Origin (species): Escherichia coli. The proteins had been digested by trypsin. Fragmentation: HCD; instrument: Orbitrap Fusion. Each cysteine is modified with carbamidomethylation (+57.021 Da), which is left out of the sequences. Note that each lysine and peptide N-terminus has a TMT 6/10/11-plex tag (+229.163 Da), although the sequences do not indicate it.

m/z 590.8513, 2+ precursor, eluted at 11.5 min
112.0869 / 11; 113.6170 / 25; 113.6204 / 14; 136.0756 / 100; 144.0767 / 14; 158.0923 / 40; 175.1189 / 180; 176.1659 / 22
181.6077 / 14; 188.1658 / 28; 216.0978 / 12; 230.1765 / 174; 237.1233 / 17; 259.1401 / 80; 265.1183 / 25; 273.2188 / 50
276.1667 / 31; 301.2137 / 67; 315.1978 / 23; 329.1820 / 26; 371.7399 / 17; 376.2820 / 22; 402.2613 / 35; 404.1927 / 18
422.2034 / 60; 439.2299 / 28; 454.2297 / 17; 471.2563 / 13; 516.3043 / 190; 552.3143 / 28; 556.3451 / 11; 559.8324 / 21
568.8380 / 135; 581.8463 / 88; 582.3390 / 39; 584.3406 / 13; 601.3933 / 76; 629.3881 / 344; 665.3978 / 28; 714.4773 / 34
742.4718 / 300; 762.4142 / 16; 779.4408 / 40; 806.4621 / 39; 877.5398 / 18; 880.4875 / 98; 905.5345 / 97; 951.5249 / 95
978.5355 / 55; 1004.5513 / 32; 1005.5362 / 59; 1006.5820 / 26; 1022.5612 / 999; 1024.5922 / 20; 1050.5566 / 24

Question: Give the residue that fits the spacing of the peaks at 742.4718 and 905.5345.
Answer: The difference is 163.0627, which corresponds to tyrosine (Y), residue mass 163.0633.

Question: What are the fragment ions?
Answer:
imm R-NH3 112.0869
imm Y 136.0756
y1-NH3 158.0923
y1 175.1189
int. TN 216.0978
int. YT-CO 237.1233
y2-NH3 259.1401
int. YT 265.1183
y2 276.1667
int. TNL 329.1820
y3-NH3 422.2034
y3 439.2299
b3 516.3043
y4 552.3143
p-H2O^2 581.8463
p-NH3^2 582.3390
b4 629.3881
y5 665.3978
b5 742.4718
y6-NH3 762.4142
y6 779.4408
a6 877.5398
y7 880.4875
b6 905.5345
b7 1006.5820

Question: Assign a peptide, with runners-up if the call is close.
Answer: ATNLLYTR
Match confidence: 99%

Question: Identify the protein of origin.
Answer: DNA protection during starvation protein (dps, P0ABT3), residues 11 to 18.

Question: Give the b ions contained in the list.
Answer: b3, b4, b5, b6 and b7.

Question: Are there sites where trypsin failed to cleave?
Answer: None.